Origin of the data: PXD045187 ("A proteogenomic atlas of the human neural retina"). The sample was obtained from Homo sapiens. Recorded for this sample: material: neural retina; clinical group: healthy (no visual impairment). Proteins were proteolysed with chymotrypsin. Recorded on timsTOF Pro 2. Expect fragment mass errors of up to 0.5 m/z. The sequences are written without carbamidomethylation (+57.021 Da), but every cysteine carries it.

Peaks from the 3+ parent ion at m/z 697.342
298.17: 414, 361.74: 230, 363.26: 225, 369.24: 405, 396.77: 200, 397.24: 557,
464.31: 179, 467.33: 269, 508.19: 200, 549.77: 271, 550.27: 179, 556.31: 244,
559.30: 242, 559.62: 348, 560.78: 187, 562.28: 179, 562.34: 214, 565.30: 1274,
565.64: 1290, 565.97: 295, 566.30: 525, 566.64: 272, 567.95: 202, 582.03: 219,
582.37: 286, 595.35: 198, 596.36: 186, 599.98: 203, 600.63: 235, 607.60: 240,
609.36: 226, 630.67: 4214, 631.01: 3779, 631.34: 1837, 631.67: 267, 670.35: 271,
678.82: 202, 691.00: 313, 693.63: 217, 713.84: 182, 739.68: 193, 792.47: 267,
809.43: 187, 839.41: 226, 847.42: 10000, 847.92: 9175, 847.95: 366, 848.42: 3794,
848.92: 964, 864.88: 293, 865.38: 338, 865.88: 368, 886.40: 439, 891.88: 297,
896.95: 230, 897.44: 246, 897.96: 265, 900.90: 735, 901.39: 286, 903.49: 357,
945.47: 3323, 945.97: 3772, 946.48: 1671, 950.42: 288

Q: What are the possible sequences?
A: AEPVPGIKAEPDESNARYF, 0.99

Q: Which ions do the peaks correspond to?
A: 298.17 = b3 | 397.24 = b4 | 549.77 = y9 2+ | 556.31 = y4 | 565.64 = y15 3+ | 630.67 = y17 3+ | 670.35 = y5 | 792.47 = b8 | 847.42 = y15 2+ | 886.40 = y7 | 896.95 = y16 2+ | 945.97 = y17 2+